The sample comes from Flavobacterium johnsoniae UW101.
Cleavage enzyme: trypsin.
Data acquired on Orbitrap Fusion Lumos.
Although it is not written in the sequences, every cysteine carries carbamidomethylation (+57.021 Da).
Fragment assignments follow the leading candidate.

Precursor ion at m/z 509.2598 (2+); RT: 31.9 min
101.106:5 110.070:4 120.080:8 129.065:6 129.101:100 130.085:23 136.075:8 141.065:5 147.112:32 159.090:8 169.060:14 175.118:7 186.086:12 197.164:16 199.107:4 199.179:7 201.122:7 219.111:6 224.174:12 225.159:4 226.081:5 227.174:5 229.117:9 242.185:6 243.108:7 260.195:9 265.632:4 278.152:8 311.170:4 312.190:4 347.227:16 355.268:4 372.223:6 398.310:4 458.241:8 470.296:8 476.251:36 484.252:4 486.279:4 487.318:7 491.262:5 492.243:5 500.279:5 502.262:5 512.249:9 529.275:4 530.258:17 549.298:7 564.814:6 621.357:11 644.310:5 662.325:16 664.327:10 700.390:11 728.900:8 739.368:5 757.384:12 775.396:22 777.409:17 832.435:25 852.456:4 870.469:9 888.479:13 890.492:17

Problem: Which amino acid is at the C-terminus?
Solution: Lysine, symbol K.

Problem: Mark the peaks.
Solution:
101.106	immonium K
129.101	y1-H2O+
130.085	y1-NH3+
147.112	y1+
159.090	immonium W
169.060	b2-NH3+
186.086	b2+
226.081	b3-NH3+
243.108	b3+
278.152	y2+
458.241	y4-H2O+
476.251	y4+
662.325	y5+
832.435	y7+

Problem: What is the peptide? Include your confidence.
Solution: GQGLWPTMK
Match confidence: very high, 99%
Other contenders: none in contention

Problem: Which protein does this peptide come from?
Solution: Aldehyde dehydrogenase (Fjoh_4869, A5FA99), residues 75 to 83.

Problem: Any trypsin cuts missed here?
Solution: None were missed.